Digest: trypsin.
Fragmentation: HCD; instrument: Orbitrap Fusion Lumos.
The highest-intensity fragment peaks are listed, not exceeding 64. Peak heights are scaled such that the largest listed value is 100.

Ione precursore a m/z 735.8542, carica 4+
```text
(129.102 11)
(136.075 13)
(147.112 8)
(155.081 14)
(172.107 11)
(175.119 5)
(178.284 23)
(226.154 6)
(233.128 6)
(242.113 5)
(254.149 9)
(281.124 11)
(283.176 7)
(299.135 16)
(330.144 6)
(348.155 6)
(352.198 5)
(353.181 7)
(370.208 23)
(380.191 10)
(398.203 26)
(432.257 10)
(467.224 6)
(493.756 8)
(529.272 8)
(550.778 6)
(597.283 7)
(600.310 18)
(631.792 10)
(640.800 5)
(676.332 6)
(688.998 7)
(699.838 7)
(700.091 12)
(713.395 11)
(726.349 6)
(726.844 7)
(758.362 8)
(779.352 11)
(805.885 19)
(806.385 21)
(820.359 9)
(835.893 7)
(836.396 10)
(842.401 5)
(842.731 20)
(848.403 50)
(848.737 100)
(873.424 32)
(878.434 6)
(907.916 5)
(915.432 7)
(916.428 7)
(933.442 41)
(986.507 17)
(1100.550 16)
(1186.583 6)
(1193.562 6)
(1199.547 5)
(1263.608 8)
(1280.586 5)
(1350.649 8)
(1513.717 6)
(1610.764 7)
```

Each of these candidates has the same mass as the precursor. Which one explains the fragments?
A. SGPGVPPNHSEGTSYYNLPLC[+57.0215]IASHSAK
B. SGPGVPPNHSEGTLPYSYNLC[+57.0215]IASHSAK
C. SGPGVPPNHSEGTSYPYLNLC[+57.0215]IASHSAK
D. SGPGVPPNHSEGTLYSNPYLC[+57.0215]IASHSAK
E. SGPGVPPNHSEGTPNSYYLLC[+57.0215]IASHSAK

Best fit: B

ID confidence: firm
Peak identities:
147.11	y1
529.27	y5
600.31	y6
713.40	y7
873.42	y8
986.51	y9
493.76	y9^2
1100.55	y10
550.78	y10^2
1263.61	y11
1350.65	y12
1513.72	y13
1610.76	y14
805.89	y14^2
848.40	y23^3
699.84	y26^4
242.11	b3
299.14	b4
398.20	b5
129.10	y1-H2O
281.12	b4-H2O
380.19	b5-H2O
1199.55	b13-H2O
370.21	a5
254.15	internal PGV
330.14	internal PYS-H2O
348.16	internal PYS
136.08	imm. Y
700.09	y26^4 M+1
806.39	y14^2 M+1
848.74	y23^3 M+1